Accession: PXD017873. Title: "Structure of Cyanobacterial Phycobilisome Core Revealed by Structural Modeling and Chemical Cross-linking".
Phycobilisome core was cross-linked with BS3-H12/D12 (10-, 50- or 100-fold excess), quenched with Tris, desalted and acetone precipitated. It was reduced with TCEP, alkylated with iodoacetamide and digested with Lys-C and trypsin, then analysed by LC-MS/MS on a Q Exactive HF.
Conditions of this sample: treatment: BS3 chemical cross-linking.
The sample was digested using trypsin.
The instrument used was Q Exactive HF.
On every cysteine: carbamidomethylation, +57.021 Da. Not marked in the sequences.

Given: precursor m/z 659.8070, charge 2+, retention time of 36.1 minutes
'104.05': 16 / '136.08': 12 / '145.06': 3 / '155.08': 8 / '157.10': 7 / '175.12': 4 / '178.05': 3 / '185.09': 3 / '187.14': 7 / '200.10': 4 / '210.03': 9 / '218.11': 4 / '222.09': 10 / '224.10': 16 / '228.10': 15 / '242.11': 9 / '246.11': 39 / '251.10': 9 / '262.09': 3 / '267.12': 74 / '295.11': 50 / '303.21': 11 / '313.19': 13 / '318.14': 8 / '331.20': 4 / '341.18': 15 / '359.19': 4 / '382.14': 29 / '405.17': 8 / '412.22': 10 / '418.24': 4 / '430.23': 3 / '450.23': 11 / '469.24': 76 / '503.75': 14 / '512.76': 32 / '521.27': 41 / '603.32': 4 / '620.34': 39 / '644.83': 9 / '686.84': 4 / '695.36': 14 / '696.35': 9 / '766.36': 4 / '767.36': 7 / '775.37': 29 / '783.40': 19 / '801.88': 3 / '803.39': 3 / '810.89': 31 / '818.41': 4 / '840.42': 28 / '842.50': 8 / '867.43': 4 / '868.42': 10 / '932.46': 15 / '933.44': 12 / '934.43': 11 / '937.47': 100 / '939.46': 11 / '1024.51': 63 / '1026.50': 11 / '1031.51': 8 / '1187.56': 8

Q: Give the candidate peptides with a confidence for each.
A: MYSPGYVATSSR
Match confidence: very strong

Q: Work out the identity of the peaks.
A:
  104.05 M immonium
  136.08 Y immonium
  155.08 int(PG)
  157.10 int(SP-CO)
  175.12 y1
  185.09 int(SP)
  224.10 int(SPG-H2O)
  242.11 int(SPG)
  251.10 int(YS)
  267.12 a2
  295.11 b2
  318.14 int(PGY)
  359.19 int(VATS)
  382.14 b3
  405.17 int(YSPG)
  450.23 y4
  469.24 y9++
  503.75 y10-H2O++
  512.76 y10++
  521.27 y5
  620.34 y6
  783.40 y7
  840.42 y8
  937.47 y9
  1024.51 y10
  1187.56 y11